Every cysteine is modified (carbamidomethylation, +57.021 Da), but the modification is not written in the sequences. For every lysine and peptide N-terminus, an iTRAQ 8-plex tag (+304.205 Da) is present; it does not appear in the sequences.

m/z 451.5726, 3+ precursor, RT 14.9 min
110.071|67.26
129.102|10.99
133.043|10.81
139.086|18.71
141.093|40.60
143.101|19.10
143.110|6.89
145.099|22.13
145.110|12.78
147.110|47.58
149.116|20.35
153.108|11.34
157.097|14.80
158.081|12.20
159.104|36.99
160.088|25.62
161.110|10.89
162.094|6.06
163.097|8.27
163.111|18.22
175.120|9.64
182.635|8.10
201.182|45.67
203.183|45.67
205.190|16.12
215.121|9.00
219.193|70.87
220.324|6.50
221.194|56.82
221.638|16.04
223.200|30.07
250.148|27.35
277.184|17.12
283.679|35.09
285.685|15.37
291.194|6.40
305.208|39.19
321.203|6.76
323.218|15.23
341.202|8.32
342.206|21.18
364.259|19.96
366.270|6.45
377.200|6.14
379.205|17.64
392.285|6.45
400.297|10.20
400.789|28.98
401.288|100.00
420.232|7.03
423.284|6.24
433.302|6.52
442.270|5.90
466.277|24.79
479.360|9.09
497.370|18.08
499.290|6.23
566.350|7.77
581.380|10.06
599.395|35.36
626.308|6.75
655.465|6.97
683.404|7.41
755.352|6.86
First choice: HGVECPPPR
Assignment confidence: 90%
Precursor mass error: -1.0 ppm | Intensity explained: 14% | Bond coverage: 6 of 8 | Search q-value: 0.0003 | Taxon: Penaeus vannamei
Assigned peaks: 175.120 [y1] | 466.277 [y4] | 626.308 [y5] | 755.352 [y6] | 442.270 [b1] | 221.638 [b1^2] | 499.290 [b2] | 250.148 [b2^2] | 110.071 [Imm-H] | 133.043 [Imm-C(cam)]

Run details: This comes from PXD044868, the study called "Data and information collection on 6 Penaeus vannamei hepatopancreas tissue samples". The sample under study is from Penaeus vannamei. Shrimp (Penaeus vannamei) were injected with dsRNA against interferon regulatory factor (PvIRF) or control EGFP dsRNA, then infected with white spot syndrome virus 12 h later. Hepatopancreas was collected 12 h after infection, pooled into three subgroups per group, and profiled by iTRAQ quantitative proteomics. Sample conditions: material: hepatopancreas; treatment: white spot syndrome virus infection; time: 12 h post infection. The peptides come from proteins digested with trypsin. Measurements were performed with Q Exactive HF as the instrument.